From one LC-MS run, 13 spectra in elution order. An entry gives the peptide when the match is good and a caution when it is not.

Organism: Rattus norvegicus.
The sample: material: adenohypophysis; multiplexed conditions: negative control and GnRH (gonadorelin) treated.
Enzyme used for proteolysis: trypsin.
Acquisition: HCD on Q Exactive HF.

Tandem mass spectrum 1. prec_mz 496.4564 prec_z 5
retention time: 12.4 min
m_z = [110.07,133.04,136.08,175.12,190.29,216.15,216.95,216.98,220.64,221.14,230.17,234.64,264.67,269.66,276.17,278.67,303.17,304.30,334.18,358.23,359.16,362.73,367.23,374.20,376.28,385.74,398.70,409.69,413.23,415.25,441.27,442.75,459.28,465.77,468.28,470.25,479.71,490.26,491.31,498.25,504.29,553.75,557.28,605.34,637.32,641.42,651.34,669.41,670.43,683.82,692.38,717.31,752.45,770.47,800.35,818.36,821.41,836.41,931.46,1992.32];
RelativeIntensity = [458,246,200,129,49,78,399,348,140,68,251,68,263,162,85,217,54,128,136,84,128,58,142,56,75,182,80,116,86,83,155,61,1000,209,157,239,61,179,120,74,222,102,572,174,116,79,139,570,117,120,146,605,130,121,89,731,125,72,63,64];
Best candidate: (+229.16)-THTGEK(+229.16)PYAC(+57.02)SHC(+57.02)DK(+229.16) (confidence 98%)
Mods: a TMT 6/10/11-plex tag on the N-terminus, a TMT 6/10/11-plex tag on K6, carbamidomethylation on C10, carbamidomethylation on C13 and a TMT 6/10/11-plex tag on K15 | Chemical formula: C97[13C]12H171N26[15N]3O32S2 | Precursor error: +2.3 ppm | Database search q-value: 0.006 | Protein's organism: Rattus norvegicus
What each peak is: 110.07: immonium H; 133.04: immonium C(cam); 136.08: immonium Y; 230.17: whole tag; 234.64: b2++; 276.17: b3-H2O++; 376.28: y1; 468.28: b2; 491.31: y2; 553.75: y7++; 605.34: b7++; 637.32: y12+++; 651.34: y3; 683.82: y9++

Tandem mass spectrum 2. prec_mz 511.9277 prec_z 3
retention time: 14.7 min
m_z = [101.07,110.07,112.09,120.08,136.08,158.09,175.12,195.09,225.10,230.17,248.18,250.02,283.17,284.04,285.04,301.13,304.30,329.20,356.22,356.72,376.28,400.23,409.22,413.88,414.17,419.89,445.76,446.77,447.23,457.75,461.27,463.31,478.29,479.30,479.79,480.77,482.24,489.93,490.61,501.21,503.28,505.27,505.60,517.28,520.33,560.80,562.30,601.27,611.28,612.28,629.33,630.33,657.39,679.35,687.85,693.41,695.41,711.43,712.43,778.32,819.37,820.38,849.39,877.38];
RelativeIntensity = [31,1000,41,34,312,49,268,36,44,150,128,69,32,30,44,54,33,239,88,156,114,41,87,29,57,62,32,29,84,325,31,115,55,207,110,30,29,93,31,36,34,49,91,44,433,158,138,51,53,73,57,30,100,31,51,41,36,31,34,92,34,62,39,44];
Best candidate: (+42.01)-AYHSGYGVHGSK(+229.16) (confidence 99%)
Mods: acetylation on the N-terminus and a TMT 6/10/11-plex tag on K12 | Chemical formula: C66[13C]4H101N18[15N]O20 | Precursor error: +2.5 ppm | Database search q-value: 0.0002
What each peak is: 110.07: immonium H; 136.08: immonium Y; 195.09: int. HG; 225.10: int. HS; 230.17: whole tag; 301.13: int. YH; 329.20: y4++; 376.28: y1; 414.17: b3; 419.89: y10+++; 463.31: y2; 501.21: b4; 517.28: y8++; 520.33: y3; 560.80: y9++; 629.33: y10++; 657.39: y4; 778.32: b7; 849.39: a8; 877.38: b8

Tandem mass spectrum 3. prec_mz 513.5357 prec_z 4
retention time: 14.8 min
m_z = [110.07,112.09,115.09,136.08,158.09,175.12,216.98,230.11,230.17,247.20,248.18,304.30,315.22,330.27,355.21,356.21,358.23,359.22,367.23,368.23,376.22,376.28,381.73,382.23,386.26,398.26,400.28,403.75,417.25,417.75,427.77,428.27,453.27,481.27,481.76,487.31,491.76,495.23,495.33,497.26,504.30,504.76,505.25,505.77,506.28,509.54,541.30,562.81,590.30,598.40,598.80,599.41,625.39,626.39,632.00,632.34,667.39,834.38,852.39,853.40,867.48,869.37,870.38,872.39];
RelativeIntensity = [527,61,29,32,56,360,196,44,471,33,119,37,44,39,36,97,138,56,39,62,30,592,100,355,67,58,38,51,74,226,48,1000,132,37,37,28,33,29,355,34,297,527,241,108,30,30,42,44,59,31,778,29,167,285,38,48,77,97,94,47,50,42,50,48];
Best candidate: (+229.16)-FRPHQDADPEK(+229.16)PR (confidence 75%)
What each peak is: 110.07: immonium H; 112.09: immonium R-NH3; 158.09: y1-NH3; 175.12: y1; 230.17: whole tag; 315.22: y3++; 428.27: y5++; 497.26: b6-NH3++; 505.77: b6++; 541.30: b7++; 590.30: b8-NH3++; 598.80: b8++

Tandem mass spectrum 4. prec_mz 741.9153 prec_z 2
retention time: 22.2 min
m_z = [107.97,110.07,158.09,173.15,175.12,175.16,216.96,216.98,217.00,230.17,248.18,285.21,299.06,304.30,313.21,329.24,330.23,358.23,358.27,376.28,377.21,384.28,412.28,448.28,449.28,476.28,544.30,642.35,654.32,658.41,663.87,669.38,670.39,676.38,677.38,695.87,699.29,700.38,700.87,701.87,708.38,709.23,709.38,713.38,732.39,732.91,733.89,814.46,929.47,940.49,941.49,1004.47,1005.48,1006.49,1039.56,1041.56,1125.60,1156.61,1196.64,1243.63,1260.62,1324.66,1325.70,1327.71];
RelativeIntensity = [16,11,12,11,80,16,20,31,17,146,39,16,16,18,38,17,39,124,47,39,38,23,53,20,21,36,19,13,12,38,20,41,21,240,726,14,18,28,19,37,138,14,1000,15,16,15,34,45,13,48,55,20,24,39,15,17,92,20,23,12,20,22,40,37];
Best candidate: (+229.16)-QPVDSTSYK(+229.16) (confidence 90%)
Mods: a TMT 6/10/11-plex tag on the N-terminus and a TMT 6/10/11-plex tag on K9 | Chemical formula: C60[13C]8H109N13[15N]2O21 | Precursor error: +1.9 ppm | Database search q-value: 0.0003 | Protein's organism: Rattus norvegicus
What each peak is: 230.17: whole tag; 330.23: a1; 358.23: b1; 358.27: y1-H2O; 376.28: y1; 669.38: b4; 732.91: precursor-H2O++; 814.46: y5; 929.47: y6; 1125.60: y8

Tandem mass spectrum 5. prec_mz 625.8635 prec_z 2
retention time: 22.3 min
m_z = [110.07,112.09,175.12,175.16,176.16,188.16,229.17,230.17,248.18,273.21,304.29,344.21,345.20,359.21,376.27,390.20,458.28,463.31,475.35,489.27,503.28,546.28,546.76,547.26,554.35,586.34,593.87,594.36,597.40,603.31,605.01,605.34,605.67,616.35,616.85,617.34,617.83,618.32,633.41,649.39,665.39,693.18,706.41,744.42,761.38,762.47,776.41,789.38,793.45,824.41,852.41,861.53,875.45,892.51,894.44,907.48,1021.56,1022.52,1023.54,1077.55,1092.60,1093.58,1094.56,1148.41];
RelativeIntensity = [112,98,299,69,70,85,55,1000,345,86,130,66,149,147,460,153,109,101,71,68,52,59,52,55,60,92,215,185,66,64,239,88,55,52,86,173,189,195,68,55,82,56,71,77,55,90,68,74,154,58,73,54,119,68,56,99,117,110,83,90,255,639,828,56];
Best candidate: (+229.16)-EVQASMK(+229.16) (confidence 99%)
Mods: a TMT 6/10/11-plex tag on the N-terminus and a TMT 6/10/11-plex tag on K7 | Chemical formula: C48[13C]8H97N11[15N]2O16S | Precursor error: +1.5 ppm | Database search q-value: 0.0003 | Protein's organism: Rattus norvegicus
What each peak is: 230.17: whole tag; 359.21: b1; 376.27: y1; 458.28: b2; 586.34: b3; 594.36: y3; 616.85: precursor-H2O++; 665.39: y4; 744.42: b5; 793.45: y5; 875.45: b6; 892.51: y6

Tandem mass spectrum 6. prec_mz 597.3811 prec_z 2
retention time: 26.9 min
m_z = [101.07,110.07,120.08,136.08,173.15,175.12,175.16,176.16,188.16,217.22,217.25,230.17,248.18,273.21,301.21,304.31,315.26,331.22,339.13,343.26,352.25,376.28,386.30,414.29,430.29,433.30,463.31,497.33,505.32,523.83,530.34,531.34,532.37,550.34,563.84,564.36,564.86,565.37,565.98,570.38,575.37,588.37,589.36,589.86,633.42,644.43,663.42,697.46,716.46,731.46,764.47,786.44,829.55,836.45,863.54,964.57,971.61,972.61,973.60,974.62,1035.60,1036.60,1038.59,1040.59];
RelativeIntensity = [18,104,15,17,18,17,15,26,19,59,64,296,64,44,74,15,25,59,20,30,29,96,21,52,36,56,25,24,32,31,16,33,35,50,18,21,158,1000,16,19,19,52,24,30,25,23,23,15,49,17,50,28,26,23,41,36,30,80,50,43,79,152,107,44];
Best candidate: (+229.16)-TVTLSSK(+229.16) (confidence 85%); alternatively (+229.16)-TVTISSK(+229.16) (confidence 5%)
The I/L forms fit the peaks equally well.
Mods: a TMT 6/10/11-plex tag on the N-terminus and a TMT 6/10/11-plex tag on K7 | Chemical formula: C47[13C]8H98N10[15N]2O16 | Precursor error: +3.7 ppm | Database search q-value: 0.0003
What each peak is for the first candidate: 230.17: whole tag; 331.22: b1; 376.28: y1; 430.29: b2; 463.31: y2; 531.34: b3; 550.34: y3; 588.37: precursor-H2O++; 644.43: b4; 663.42: y4; 731.46: b5; 764.47: y5; 863.54: y6

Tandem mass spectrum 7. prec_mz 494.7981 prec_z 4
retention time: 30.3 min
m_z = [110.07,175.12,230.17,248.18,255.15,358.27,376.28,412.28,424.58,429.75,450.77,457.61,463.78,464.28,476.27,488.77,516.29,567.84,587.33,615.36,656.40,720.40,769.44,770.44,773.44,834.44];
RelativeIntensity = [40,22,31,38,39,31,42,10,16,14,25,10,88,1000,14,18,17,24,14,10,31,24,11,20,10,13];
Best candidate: (+229.16)-VLSEEDK(+229.16)NNIK(+229.16) (confidence 60%)
What each peak is: 230.17: whole tag; 358.27: y1-H2O; 376.28: y1; 769.44: b5-H2O

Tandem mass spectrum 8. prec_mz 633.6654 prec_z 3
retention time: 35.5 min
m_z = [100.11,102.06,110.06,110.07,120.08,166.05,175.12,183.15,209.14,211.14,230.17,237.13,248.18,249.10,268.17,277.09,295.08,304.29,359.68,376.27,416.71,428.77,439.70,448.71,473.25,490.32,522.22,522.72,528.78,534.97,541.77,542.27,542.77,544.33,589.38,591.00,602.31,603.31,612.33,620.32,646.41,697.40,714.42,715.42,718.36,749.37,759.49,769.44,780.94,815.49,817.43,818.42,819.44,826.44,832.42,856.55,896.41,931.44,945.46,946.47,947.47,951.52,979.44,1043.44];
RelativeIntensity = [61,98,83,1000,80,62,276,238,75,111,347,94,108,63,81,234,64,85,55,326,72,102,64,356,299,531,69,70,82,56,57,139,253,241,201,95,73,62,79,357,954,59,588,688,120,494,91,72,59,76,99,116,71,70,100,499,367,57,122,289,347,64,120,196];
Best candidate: (+229.16)-GGEFEM(+15.99)M(+15.99)PLGVNK(+229.16) (confidence 99%)
Mods: a TMT 6/10/11-plex tag on the N-terminus, oxidation on M6, oxidation on M7 and a TMT 6/10/11-plex tag on K13 | Chemical formula: C77[13C]8H137N17[15N]2O25S2 | Precursor error: +3.2 ppm | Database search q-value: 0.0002 | Protein's organism: Rattus norvegicus
What each peak is: 102.06: immonium E; 120.08: immonium F; 230.17: whole tag; 268.17: int. PLG; 376.27: y1; 428.77: y6++; 473.25: b3; 490.32: y2; 589.38: y3; 602.31: b4-H2O; 612.33: precursor-CH4SO+++; 620.32: b4; 646.41: y4; 749.37: b5; 759.49: y5; 856.55: y6; 896.41: b6; 979.44: b7-CH4SO; 1043.44: b7

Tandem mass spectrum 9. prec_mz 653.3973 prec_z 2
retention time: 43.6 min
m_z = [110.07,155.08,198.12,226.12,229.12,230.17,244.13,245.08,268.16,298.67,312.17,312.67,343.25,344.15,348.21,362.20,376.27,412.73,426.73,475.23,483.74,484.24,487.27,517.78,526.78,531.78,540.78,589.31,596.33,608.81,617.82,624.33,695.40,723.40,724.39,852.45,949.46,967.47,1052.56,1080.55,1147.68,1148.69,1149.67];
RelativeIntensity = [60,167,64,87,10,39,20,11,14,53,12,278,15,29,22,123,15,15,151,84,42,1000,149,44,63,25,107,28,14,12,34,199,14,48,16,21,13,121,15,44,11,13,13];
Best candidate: (+229.16)-LIVEMDK(+229.16) (confidence 85%)
Mods: a TMT 6/10/11-plex tag on the N-terminus and a TMT 6/10/11-plex tag on K7 | Chemical formula: C53[13C]8H106N10[15N]2O16S | Precursor error: +1.6 ppm | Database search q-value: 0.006 | Protein's organism: Rattus norvegicus
What each peak is: 230.17: whole tag; 343.25: b1; 376.27: y1

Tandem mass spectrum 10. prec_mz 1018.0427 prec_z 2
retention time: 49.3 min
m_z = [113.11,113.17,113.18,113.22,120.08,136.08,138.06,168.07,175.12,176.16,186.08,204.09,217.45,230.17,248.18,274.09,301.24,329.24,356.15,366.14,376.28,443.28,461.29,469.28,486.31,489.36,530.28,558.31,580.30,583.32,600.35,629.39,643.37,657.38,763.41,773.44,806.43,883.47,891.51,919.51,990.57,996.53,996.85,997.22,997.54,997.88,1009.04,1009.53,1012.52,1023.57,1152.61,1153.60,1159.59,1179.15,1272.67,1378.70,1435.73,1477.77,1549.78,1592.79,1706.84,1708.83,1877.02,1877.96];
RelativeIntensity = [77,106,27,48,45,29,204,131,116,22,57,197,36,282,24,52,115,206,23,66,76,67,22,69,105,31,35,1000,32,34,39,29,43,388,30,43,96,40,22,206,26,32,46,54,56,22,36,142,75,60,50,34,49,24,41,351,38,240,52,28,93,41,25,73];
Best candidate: (+229.16)-VNDVPEEFLYNPLTR (confidence 99%)
Mods: a TMT 6/10/11-plex tag on the N-terminus | Chemical formula: C90[13C]4H144N21[15N]O28 | Precursor error: +4.1 ppm | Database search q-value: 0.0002 | Protein's organism: Rattus norvegicus
What each peak is: 120.08: immonium F; 136.08: immonium Y; 175.12: y1; 230.17: whole tag; 301.24: a1; 329.24: b1; 356.15: int. PEE; 443.28: b2; 469.28: y4-NH3; 486.31: y4; 558.31: b3; 583.32: y5-NH3; 600.35: y5; 629.39: a4; 657.38: b4; 763.41: y6; 883.47: b6; 1009.04: precursor-H2O++; 1009.53: precursor-NH3++; 1012.52: b7; 1023.57: y8; 1152.61: y9; 1159.59: b8; 1272.67: b9; 1378.70: y11; 1435.73: b10; 1477.77: y12; 1549.78: b11; 1592.79: y13; 1706.84: y14

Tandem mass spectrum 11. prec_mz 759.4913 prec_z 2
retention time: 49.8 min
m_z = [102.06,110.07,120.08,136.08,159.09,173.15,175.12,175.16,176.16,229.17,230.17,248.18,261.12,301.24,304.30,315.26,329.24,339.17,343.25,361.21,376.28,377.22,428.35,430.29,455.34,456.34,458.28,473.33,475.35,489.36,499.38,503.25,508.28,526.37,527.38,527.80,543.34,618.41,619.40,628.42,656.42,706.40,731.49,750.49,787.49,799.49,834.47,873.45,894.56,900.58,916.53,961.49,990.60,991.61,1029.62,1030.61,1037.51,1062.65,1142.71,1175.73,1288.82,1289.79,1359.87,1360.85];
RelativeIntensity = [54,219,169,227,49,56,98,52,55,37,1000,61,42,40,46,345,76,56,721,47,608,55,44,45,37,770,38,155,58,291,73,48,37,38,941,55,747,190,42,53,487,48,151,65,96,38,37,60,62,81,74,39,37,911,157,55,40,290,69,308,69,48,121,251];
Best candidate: (+229.16)-ILAPYLEIK(+229.16) (confidence 99%)
Mods: a TMT 6/10/11-plex tag on the N-terminus and a TMT 6/10/11-plex tag on K9 | Chemical formula: C68[13C]8H126N12[15N]2O17 | Precursor error: +3.0 ppm | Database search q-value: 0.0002 | Protein's organism: Rattus norvegicus
What each peak is: 102.06: immonium E; 136.08: immonium Y; 230.17: whole tag; 261.12: int. PY; 315.26: a1; 343.25: b1; 376.28: y1; 428.35: a2; 456.34: b2; 489.36: y2; 499.38: a3; 503.25: int. PYLE; 527.38: b3; 618.41: y3; 731.49: y4; 750.49: precursor-H2O++; 787.49: b5; 894.56: y5; 900.58: b6; 991.61: y6; 1029.62: b7; 1062.65: y7; 1142.71: b8; 1175.73: y8
Probably co-isolated: (+229.16)-ELFSPLHALNFGIGGDTTR (3+, m/z 758.74): 175.12: y1; 377.22: y3; 706.40: b4; 916.53: b6; 1037.51: y10

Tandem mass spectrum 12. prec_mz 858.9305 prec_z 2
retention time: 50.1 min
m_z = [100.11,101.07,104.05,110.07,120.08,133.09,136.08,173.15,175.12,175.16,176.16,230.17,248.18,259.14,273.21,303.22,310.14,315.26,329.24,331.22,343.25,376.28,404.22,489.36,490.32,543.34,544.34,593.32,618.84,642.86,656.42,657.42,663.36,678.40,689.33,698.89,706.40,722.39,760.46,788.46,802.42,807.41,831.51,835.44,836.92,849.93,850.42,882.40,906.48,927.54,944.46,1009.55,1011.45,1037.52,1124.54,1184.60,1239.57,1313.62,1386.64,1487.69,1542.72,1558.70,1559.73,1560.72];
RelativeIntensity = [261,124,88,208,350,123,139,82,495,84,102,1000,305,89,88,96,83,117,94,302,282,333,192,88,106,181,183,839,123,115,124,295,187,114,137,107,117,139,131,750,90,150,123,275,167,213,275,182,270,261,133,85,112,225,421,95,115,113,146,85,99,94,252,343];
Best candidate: (+229.16)-TFDLEAMFEQTR (confidence 99%)
Mods: a TMT 6/10/11-plex tag on the N-terminus | Chemical formula: C73[13C]4H118N17[15N]O24S | Precursor error: +4.2 ppm | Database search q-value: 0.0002 | Protein's organism: Rattus norvegicus
What each peak is: 101.07: immonium Q; 104.05: immonium M; 120.08: immonium F; 175.12: y1; 230.17: whole tag; 259.14: y2-NH3; 303.22: a1; 331.22: b1; 404.22: y3; 593.32: b3; 706.40: b4; 835.44: b5; 849.93: precursor-H2O++; 850.42: precursor-NH3++; 882.40: y7; 906.48: b6; 1011.45: y8; 1037.52: b7; 1124.54: y9; 1184.60: b8; 1239.57: y10; 1313.62: b9; 1386.64: y11; 1542.72: b11

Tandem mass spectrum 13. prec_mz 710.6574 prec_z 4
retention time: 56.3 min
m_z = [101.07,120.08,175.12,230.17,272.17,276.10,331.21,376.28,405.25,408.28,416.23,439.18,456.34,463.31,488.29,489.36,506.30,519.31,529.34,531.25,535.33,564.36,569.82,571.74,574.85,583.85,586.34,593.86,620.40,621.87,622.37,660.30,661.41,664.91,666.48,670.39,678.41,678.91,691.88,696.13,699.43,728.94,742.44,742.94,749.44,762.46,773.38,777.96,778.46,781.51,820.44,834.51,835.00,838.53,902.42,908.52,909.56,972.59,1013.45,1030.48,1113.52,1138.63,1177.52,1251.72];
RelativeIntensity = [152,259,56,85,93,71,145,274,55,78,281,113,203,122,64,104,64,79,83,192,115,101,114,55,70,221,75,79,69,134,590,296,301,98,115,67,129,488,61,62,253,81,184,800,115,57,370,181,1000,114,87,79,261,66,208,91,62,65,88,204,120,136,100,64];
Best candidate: (+229.16)-LLPIDGANDLFFQPPPLTPTSK(+229.16) (confidence 99%)
Mods: a TMT 6/10/11-plex tag on the N-terminus and a TMT 6/10/11-plex tag on K22 | Chemical formula: C128[13C]8H213N27[15N]2O36 | Precursor error: +2.4 ppm | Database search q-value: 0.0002
What each peak is: 101.07: immonium Q; 120.08: immonium F; 230.17: whole tag; 331.21: y4++; 376.28: y1; 456.34: b2; 463.31: y2; 506.30: int. PPPLT; 535.33: y8++; 564.36: y3; 574.85: y9-H2O++; 583.85: y9++; 661.41: y4; 666.48: b4; 762.46: y5; 781.51: b5; 838.53: b6; 909.56: b7; 972.59: y7; 1138.63: b9; 1251.72: b10